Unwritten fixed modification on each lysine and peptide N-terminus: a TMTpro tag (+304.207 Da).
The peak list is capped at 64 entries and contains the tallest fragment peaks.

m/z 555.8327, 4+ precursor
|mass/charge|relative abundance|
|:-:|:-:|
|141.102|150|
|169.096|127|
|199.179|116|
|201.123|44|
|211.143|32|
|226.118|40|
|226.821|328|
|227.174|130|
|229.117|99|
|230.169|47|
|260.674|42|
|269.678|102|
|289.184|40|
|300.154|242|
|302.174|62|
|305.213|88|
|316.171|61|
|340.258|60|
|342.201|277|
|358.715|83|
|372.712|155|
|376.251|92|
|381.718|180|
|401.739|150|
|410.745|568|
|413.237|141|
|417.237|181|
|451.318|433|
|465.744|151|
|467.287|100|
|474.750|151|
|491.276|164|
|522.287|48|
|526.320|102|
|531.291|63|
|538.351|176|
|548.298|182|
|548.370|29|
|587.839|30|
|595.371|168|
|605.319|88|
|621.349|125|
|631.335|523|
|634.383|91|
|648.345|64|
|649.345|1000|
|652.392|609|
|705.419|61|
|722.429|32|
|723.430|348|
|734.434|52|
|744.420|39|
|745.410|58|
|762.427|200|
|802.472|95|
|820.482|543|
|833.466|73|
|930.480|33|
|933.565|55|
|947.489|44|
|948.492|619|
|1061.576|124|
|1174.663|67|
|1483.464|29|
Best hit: ADGTLADLLILPAGGSK
Match confidence: very strong
Other candidates: n/a
PTMs: only the fixed ones
Molecular formula: C87[13C]14H172N20[15N]4O30
Theoretical neutral mass: 2219.3022 Da
Precursor error: -0.2 ppm
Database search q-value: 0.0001
Protein: Beta-ketoacyl-[acyl-carrier-protein] synthase III (fabH, Q6MLJ5)
Residues: 188-204
Residues whose order the peaks leave open: none
Peak assignments: y1 451.318; y2 538.351; y2(2+) 269.678; y3 595.371; y4 652.392; y5 723.430; y6 820.482; y6(2+) 410.745; y7 933.565; y7(2+) 467.287; b1 376.251; b2 491.276; b3 548.298; b4 649.345; b5 762.427; b6 833.466; b7 948.492; b8 1061.576; b9 1174.663; y2-18(2+) 260.674; y3-18(2+) 289.184; y4-18 634.383; y5-18 705.419; y6-18 802.472; y6-18(2+) 401.739; b4-18 631.335; b5-18 744.420; b7-18 930.480; a4 621.349; a5 734.434; internal-PA-28 141.102; internal-PA 169.096; internal-LL-28 199.179; internal-DL-28 201.123; internal-LP 211.143; internal-PAG 226.118; internal-LL 227.174; internal-DL 229.117; internal-LAD 300.154; internal-LLI 340.258; internal-DLL 342.201; internal-LADL 413.237; tag ion 305.213

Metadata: The sample was obtained from Bdellovibrio bacteriovorus HD100. Sample conditions: strain: HD100 and K-12 MG1655; material: cell pellet; genotype: wild type; medium: Ca/HEPES buffer. Enzyme used for proteolysis: trypsin. Recorded on Orbitrap Fusion Lumos.